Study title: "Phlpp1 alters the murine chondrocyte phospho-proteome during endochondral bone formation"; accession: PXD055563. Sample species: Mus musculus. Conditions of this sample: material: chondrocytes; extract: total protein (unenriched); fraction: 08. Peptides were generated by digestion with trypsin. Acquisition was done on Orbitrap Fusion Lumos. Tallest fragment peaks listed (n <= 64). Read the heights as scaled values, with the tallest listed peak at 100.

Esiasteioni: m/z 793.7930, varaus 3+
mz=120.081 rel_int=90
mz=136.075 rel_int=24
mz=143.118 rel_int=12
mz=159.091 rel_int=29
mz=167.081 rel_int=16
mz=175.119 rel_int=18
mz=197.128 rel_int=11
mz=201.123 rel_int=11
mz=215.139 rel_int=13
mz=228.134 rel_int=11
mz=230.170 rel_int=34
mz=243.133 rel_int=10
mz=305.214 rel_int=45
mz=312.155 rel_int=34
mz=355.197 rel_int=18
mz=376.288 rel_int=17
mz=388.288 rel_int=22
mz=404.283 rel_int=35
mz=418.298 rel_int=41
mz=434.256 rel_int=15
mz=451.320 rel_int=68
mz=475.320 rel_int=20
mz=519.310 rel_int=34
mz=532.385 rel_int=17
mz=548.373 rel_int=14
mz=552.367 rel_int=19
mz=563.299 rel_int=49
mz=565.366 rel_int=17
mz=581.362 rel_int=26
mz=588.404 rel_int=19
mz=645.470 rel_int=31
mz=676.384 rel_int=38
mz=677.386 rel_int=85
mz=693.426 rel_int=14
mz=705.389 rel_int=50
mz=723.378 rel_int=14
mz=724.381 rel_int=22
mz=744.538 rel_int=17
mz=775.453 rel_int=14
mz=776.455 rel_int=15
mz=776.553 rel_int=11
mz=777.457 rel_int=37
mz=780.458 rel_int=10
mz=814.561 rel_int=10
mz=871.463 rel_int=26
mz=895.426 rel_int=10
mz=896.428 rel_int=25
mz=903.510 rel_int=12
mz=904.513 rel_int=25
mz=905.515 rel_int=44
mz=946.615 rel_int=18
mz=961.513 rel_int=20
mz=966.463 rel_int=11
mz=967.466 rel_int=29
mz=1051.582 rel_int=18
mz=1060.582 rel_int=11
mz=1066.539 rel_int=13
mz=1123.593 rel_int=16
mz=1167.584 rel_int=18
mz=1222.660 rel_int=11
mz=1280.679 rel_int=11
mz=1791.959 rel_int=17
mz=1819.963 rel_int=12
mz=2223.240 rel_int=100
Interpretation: [+304.2071]-VAIVEELVVGYETSLK[+304.2071] with a sodium ion in place of a proton (+21.982 Da); the site is not settled (40%)
Identified fragments:
- 451.32: y1
- 903.51: y5
- 1123.59: y7
- 1222.66: y8
- 1791.96: y13
- 404.28: b1
- 475.32: b2
- 588.40: b3
- 376.29: a1
- 136.08: Imm-Y
- 305.21: whole tag